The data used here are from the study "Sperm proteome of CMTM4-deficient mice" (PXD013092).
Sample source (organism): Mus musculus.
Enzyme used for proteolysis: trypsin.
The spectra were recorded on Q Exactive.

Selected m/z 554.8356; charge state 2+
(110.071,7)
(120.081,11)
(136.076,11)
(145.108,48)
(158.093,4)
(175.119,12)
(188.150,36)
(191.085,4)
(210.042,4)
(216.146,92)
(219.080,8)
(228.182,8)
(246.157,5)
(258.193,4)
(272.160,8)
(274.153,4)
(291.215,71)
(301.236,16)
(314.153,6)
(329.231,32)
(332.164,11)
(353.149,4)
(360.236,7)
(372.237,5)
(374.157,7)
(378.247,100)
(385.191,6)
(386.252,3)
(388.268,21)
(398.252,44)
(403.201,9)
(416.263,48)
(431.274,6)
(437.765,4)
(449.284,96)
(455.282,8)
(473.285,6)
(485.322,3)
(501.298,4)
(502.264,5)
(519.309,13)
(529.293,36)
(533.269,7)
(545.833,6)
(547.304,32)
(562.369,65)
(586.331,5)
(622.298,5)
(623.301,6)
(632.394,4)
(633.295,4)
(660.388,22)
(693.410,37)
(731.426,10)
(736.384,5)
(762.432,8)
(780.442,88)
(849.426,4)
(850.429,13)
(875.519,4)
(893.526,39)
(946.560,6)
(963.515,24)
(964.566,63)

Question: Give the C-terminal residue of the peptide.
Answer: K = lysine.

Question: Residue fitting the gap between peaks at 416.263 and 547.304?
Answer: The gap amounts to 131.041; the matching residue is methionine (M) at residue mass 131.040.

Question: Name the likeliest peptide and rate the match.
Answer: (+144.10)-AISMLASK(+144.10) - 0.99

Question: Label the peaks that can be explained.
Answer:
378.247,y2
449.284,y3
216.146,b1
780.442,y6
291.215,y1
562.369,y4
416.263,b3
145.108,tag ion
398.252,b3-H2O
893.526,y7
693.410,y5
529.293,b4-H2O
188.150,a1
329.231,b2
547.304,b4
660.388,b5
388.268,a3
301.236,a2
519.309,a4
332.164,internal ISM
731.426,b6
403.201,internal SMLA
272.160,internal LAS
762.432,y6-H2O
219.080,internal SM
360.236,y2-H2O
431.274,y3-H2O
314.153,internal ISM-H2O
545.833,parent-H2O++
191.085,internal SM-CO
632.394,a5
875.519,y7-H2O